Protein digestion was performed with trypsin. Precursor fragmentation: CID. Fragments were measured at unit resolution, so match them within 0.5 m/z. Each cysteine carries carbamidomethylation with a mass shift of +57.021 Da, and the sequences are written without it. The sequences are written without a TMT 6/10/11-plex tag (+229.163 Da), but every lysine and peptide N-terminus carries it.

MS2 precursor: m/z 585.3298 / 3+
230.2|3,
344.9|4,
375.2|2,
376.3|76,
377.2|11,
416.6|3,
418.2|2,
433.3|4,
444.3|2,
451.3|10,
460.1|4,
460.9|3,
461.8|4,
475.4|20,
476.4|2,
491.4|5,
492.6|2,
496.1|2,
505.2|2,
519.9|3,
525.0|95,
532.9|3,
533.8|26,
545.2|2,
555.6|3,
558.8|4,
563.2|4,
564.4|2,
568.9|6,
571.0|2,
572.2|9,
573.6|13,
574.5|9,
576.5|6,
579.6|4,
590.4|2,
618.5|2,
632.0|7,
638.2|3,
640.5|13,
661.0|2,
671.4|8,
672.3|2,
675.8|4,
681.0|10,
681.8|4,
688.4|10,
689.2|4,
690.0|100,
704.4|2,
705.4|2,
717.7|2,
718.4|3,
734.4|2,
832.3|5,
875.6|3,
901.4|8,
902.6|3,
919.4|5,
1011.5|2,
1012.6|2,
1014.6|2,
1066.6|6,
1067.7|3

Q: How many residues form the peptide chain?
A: 12 residues long.

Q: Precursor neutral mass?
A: In daltons, 1752.968, from (m/z − 1.00728) × 3.

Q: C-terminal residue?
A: K = lysine.

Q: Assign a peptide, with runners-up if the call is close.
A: DVTSAESFVNVK
Reliability: high

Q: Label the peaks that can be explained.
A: 376.3 -> y1 | 377.2 -> y1 13C | 451.3 -> b7-18(2+) | 461.8 -> y6(2+) | 475.4 -> y2 | 476.4 -> y2 13C | 525.0 -> b8-18(2+) | 533.8 -> b8(2+) | 545.2 -> b3 | 572.2 -> y3-17 | 640.5 -> b10(2+) | 671.4 -> y4-17 | 672.3 -> y4-17 13C | 681.0 -> b11-18(2+) | 688.4 -> y4 | 689.2 -> y4 13C | 690.0 -> b11(2+) | 832.3 -> b6 | 901.4 -> b7-18 | 902.6 -> b7-18 13C | 919.4 -> b7 | 1066.6 -> b8 | 1067.7 -> b8 13C

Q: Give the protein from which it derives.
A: Ras-related protein Rab-35 (RAB35, Q15286), residues 89 to 100.

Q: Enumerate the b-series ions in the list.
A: b3, b6, b7, b8, b10 and b11.